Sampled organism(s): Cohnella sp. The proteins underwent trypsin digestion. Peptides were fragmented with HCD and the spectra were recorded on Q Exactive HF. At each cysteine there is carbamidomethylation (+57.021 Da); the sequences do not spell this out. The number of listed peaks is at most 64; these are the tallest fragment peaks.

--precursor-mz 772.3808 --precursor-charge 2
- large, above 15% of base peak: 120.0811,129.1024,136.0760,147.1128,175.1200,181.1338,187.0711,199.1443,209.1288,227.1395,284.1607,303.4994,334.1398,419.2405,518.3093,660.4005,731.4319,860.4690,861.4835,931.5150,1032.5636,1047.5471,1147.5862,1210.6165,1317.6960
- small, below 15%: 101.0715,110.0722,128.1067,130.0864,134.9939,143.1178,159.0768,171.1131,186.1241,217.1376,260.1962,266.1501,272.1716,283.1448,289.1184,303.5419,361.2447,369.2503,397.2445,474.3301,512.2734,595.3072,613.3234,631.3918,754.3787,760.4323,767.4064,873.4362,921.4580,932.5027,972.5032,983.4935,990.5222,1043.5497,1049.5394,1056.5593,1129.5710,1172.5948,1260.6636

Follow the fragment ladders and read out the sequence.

The precursor, m/z 772.3808 with charge state 2+, has neutral mass 1542.747 Da.

Reading from the C-terminal end, the y series starts at water plus a proton (19.018):
y1 175.1200: +156.1022 = R
y3 419.2405: +244.1205 = maybe F + P, or L/I + M; order not shown
y4 518.3093: +99.0688 = V
y5 631.3918: +113.0825 = L/I
y6 760.4323: +129.0405 = E
y7 861.4835: +101.0512 = T
y8 990.5222: +129.0387 = E
y9 1047.5471: +57.0249 = G
y10 1210.6165: +163.0694 = Y
End of the y ladder to MH+: 333.14 = maybe F + W; order not shown

Take a proton (1.007) as the start and read the b series from the N-terminus:
b(n) 187.0711: +186.0638 = maybe W, or A + D, or E + G; order not shown
b(n) 334.1398: +147.0687 = F

Result: [186.0638 Da]FYGETELV[244.1205 Da]R, incomplete where a mass is shown. L stands for leucine or isoleucine, which have the same mass.

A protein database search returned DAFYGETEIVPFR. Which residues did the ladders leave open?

The gap of 186.0638 is DA, calculated 186.064.
The gap of 244.1205 is PF, calculated 244.121.
Its calculated mass is 1542.735 Da, and the precursor gives 1542.747.

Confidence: 90%
What each peak is: immonium F (120.0811), immonium Y (136.0760), a2 (159.0768), y1 (175.1200), b2 (187.0711), b3 (334.1398), y3 (419.2405), y4 (518.3093), y5 (631.3918), y6 (760.4323), y7 (861.4835), y8 (990.5222), y9 (1047.5471), y10 (1210.6165)